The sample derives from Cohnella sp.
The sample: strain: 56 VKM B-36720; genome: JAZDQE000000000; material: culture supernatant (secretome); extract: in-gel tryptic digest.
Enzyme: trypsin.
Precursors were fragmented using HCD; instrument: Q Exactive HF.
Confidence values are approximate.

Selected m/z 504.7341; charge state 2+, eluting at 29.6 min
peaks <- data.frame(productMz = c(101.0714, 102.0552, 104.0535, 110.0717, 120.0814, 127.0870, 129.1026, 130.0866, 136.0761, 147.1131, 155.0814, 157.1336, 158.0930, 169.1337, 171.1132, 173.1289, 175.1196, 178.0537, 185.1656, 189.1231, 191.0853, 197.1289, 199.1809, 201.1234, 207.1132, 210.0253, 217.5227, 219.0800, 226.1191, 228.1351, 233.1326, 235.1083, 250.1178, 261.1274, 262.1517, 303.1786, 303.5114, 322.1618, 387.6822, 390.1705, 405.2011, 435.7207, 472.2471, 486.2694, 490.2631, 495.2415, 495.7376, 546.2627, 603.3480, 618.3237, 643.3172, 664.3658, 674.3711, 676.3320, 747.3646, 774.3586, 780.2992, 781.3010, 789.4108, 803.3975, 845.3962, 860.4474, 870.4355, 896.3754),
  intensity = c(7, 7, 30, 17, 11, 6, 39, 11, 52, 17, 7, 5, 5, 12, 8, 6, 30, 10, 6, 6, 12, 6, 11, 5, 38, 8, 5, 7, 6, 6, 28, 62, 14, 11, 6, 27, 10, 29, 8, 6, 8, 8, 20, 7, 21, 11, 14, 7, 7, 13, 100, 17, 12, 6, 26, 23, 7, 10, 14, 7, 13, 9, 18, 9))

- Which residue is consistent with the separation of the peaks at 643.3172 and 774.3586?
  Delta = 131.0414; match: methionine (M) (residue mass 131.0405).

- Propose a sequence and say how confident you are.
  {"YAMPQDQR": "high, 99%"}

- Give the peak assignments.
  y1	175.1196
y2	303.1786
y4	546.2627
y5	643.3172
y5^2	322.1618
y6	774.3586
y6^2	387.6822
y7	845.3962
b2	235.1083
y1-NH3	158.0930
a2	207.1132
int(PQ)	226.1191
imm(Q)	101.0714
imm(M)	104.0535
imm(Y)	136.0761